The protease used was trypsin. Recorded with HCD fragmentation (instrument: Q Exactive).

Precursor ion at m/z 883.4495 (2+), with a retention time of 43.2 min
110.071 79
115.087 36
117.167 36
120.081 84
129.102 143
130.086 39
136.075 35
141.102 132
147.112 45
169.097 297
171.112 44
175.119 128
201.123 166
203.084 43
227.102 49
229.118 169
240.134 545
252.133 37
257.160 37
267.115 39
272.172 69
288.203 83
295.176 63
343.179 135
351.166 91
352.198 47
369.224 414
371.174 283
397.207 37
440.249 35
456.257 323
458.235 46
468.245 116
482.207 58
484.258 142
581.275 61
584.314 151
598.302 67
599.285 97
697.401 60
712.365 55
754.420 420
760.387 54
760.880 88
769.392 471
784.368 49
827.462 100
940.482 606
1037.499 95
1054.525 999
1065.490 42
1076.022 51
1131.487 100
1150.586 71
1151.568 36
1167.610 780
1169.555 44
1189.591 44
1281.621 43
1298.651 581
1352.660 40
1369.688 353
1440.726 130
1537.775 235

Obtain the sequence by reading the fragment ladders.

The neutral mass calculated from the precursor m/z 883.4495 and charge 2+ is 1764.884 Da.

y fragments, read from the C-terminus, starting with one water and one proton (19.018):
y1 175.119: +156.101 = R
y2 272.172: +97.053 = P
y3 369.224: +97.052 = P
y4 456.257: +87.033 = S
y5 584.314: +128.057 = Q
y6 697.401: +113.087 = L/I
y7 754.420: +57.019 = G
y 940.482: +186.062 = a gap (could be W, or A + D, or E + G, in either order)
y 1054.525: +114.043 = N
y 1167.610: +113.085 = L/I
y 1298.651: +131.041 = M
y 1369.688: +71.037 = A
y 1440.726: +71.038 = A
y 1537.775: +97.049 = P
From the last y ion to the intact peptide (MH+): 228.12 = a gap (could be D + L/I, or E + V, in either order)

We read the b series from the N-terminus, starting from a proton (1.007):
b2 229.118: +228.111 = a gap (could be D + L/I, or E + V, or M + P, in either order)
b4 397.207: +168.089 = a gap (could be A + P, in either order)
b5 468.245: +71.038 = A
b6 599.285: +131.040 = M
b7 712.365: +113.080 = L/I

Partial sequence: (228.111 Da)PAAMLN(186.062 Da)GLQSPPR. L stands for leucine or isoleucine, which have the same mass.

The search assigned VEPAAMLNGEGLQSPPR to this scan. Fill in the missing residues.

VE accounts for the 228.111 gap (calc. 228.111).
GE accounts for the 186.062 gap (calc. 186.064).
Calculated mass 1764.883 Da; observed 1764.884 Da.

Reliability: 99%
What each peak is: y1 at 175.119; y2 at 272.172; y3 at 369.224; y4 at 456.257; y5 at 584.314; y6 at 697.401; y7 at 754.420; y9 at 940.482; y10 at 1054.525; y11 at 1167.610; y12 at 1298.651; y13 at 1369.688; y14 at 1440.726; y15 at 1537.775; y15++ at 769.392; b2 at 229.118; b4 at 397.207; b5 at 468.245; b6 at 599.285; b7 at 712.365; y3-NH3 at 352.198; y10-NH3 at 1037.499; y11-NH3 at 1150.586; y12-NH3 at 1281.621; y13-NH3 at 1352.660; y15-H2O++ at 760.387; y15-NH3++ at 760.880; b6-H2O at 581.275; a2 at 201.123; a5 at 440.249; int. PA-CO at 141.102; int. PA at 169.097; int. GL at 171.112; int. AM at 203.084; int. EP at 227.102; int. PAA at 240.134; int. PAAM at 371.174; int. PAAML at 484.258; int. PAAMLN at 598.302